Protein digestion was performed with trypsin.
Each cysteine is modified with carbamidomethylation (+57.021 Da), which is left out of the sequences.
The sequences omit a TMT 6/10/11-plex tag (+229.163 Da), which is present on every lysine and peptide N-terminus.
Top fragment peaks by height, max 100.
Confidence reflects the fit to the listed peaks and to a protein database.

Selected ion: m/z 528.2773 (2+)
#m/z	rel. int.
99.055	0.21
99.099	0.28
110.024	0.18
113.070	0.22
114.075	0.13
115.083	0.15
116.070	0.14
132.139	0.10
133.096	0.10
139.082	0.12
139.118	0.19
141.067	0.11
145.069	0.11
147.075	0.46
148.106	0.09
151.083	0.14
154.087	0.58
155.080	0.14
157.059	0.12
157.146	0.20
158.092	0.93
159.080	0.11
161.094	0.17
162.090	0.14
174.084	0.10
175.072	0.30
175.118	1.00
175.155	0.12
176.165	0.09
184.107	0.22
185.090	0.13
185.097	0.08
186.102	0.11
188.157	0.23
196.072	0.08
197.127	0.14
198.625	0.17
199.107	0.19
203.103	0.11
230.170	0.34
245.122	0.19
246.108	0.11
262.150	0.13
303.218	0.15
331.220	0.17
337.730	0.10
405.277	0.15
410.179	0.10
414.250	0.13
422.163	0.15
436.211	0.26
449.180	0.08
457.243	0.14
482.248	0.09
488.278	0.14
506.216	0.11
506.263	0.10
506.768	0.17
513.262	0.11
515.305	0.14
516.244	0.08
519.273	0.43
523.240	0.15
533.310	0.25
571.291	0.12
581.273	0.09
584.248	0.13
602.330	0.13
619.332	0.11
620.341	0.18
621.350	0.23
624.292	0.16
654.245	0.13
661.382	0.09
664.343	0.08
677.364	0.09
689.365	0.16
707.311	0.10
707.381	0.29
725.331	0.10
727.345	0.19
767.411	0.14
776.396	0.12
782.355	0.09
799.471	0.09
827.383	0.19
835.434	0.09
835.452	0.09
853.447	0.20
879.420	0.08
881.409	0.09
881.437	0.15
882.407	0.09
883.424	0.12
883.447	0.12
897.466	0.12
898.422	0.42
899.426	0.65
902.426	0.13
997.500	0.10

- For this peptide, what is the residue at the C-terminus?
  The residue is arginine (R).

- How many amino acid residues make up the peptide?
  A total of 8 residues.

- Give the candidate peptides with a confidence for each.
  TTTSSSSR [secure]

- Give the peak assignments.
  158.092 -> y1-NH3, 175.118 -> y1, 230.170 -> cleaved tag, 245.122 -> y2-NH3, 262.150 -> y2, 303.218 -> a1, 331.220 -> b1, 414.250 -> b2-H2O, 436.211 -> y4, 506.216 -> y5-NH3, 515.305 -> b3-H2O, 519.273 -> parent-H2O 2+, 523.240 -> y5, 533.310 -> b3, 602.330 -> b4-H2O, 620.341 -> b4, 624.292 -> y6, 689.365 -> b5-H2O, 707.381 -> b5, 725.331 -> y7, 776.396 -> b6-H2O, 853.447 -> a7, 881.437 -> b7

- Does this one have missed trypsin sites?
  It has none.